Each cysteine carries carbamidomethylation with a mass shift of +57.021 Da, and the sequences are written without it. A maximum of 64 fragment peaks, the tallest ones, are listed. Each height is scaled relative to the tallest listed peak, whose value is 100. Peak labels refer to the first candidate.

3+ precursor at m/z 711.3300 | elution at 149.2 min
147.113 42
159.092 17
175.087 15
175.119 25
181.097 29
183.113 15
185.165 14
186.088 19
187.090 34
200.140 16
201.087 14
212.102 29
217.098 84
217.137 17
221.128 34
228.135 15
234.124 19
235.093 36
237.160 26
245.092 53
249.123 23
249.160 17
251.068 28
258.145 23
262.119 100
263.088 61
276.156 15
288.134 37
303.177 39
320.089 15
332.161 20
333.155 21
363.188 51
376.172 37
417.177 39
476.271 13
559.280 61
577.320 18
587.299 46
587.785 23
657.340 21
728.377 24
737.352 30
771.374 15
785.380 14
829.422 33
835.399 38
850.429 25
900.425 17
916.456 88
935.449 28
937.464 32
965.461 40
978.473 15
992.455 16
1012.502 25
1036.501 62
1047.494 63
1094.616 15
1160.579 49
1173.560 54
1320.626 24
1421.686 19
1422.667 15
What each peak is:
147.113 → y1
276.156 → y2
363.188 → y3
476.271 → y4
577.320 → y5
737.352 → y6
850.429 → y7
965.461 → y8
1036.501 → y9
1173.560 → y10
1320.626 → y11
1421.686 → y12
835.399 → y14++
935.449 → y16++
992.455 → y17++
262.119 → b2
333.155 → b3
258.145 → y2-H2O
245.092 → b2-NH3
234.124 → a2
Candidates, best first:
1) FNAETFTFHADICTLSEK via the M+1 peak	good, 90%
Calculated monoisotopic mass: 2129.9728 Da
Cleavages seen: 16 of 17
Species: Homo sapiens
Precursor neutral mass: 2130.968 Da (M+1 peak)
Residues whose order the peaks leave open: T5-F6

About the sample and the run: The sample was taken from Homo sapiens. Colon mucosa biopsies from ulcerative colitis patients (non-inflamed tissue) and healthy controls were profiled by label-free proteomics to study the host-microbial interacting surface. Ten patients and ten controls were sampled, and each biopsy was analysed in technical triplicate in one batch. The data were collected using HCD fragmentation.